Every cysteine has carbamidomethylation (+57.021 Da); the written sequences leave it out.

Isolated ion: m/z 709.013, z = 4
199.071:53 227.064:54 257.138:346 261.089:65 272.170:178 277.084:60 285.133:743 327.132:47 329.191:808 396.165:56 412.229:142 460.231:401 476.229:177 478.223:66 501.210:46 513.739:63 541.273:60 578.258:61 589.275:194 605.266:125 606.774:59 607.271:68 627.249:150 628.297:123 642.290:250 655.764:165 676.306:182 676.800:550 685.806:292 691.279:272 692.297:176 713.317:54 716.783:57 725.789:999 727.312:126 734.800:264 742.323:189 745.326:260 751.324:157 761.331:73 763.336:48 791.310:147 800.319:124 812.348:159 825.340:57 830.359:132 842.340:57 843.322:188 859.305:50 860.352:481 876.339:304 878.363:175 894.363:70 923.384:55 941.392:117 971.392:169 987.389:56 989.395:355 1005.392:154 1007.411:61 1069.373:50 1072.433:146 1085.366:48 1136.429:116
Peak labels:
272.170 y2 +PR
329.191 y3 +G
460.231 y4 +M
589.275 y5 +E
676.306 y6 +S
843.322 y7 +S(ph)
285.133 b2 +HF
501.210 b4 +ES
627.249 b11++
655.764 b12++ +G
691.279 b13++ +A
734.800 b14++ +S
800.319 b15++ +M
745.326 y7-H3PO4
860.352 y8-H3PO4
989.395 y9-H3PO4
1069.373 y9-H2O
1136.429 y10-H3PO4
396.165 b3-H2O
478.223 b9-H3PO4++
513.739 b10-H3PO4++
578.258 b11-H3PO4++
606.774 b12-H3PO4++
642.290 b13-H3PO4++
685.806 b14-H3PO4++
725.789 b14-H2O++
751.324 b15-H3PO4++
791.310 b15-H2O++
257.138 a2
261.089 internal EM
277.084 internal M(ox)E
607.271 b12-H3PO4++ M+1
Proposed peptide: HFESTGRAS(ph)AEGASMM(ox)EDS(ph)SEMGPR
Probability correct: 0.55
Lower-ranked matches: HFEST(ph)GRASAEGASMM(ox)EDS(ph)SEMGPR 0.30; HFES(ph)TGRASAEGASMM(ox)EDS(ph)SEMGPR 0.10
Observed mass: 2832.023 Da

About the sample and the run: Species: Xenopus tropicalis. Data acquired on LTQ Orbitrap Elite.